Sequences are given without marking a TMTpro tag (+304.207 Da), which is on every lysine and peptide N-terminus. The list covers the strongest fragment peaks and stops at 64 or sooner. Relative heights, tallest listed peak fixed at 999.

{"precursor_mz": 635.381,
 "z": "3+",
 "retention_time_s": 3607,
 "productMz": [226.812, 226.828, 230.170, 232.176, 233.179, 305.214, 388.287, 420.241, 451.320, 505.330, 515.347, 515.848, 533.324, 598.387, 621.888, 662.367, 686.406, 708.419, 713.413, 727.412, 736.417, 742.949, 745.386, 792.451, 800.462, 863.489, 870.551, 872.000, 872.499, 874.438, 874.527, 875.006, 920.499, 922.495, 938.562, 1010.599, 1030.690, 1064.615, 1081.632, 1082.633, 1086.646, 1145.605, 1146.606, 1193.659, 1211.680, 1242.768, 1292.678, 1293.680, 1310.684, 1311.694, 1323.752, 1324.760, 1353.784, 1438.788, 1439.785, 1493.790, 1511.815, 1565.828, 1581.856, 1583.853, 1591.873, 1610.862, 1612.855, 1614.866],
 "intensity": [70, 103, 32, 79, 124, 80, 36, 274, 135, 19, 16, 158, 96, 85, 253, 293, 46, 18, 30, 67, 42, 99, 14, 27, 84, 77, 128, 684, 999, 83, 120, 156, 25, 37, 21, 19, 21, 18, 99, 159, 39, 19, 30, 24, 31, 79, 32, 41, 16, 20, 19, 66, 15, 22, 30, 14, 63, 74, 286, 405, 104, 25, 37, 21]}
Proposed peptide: DIEPDKFK (99%)
Formula: C69[13C]21H145N13[15N]6O24
Calculated mass: 1903.1236 Da
Cleavages seen: 6 of 7
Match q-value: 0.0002
Precursor neutral mass: 1903.121 Da
Order not fixed by the main ion series: P4-D5
Peak identities:
  451.320 y1
  598.387 y2
  1030.690 y3
  515.848 y3(2+)
  1242.768 y5
  621.888 y5(2+)
  686.406 y6(2+)
  742.949 y7(2+)
  420.241 b1
  533.324 b2
  662.367 b3
  874.438 b5
  727.412 b7(2+)
  505.330 a2
  792.451 internal PDKF
  305.214 tag ion

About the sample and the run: Digestion of the proteins employed trypsin. Run on Orbitrap Fusion Lumos.